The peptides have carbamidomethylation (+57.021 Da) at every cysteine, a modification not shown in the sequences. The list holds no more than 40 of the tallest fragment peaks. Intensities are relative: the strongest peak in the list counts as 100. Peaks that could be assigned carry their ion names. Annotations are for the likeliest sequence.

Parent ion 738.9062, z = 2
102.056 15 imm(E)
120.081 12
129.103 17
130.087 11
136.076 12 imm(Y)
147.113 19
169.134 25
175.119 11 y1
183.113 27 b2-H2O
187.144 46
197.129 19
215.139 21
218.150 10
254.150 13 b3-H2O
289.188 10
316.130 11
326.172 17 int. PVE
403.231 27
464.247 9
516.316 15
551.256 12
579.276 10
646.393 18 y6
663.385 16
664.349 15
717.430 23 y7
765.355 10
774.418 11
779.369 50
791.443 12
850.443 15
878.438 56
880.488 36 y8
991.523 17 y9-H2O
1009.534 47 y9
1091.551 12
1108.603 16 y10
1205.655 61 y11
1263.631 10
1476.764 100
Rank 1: VTAPVEYATLVASR
Probability correct: 0.99
Chemical formula: C66H109N17O21
Calculated monoisotopic mass: 1475.7984 Da
Error: -0.4 ppm
Intensity explained: 35%
Cleavages seen: 7 of 13
Protein match: leucine--tRNA ligase (Tb11.02.1210, Q386D9)
Residues: 900-913
Species: Trypanosoma brucei
Precursor neutral mass: 1475.798 Da
Stretches of unproven order: V1-A3, T9-S13

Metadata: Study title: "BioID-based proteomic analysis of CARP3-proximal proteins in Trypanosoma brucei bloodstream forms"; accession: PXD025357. The material is from Trypanosoma brucei. Sample details: material: cells; time: bloodstream form. Proteins were cut into peptides with trypsin. The peptides were measured on Q Exactive. Fragment m/z values are singly charged equivalents where a charge could be assigned, and as recorded otherwise.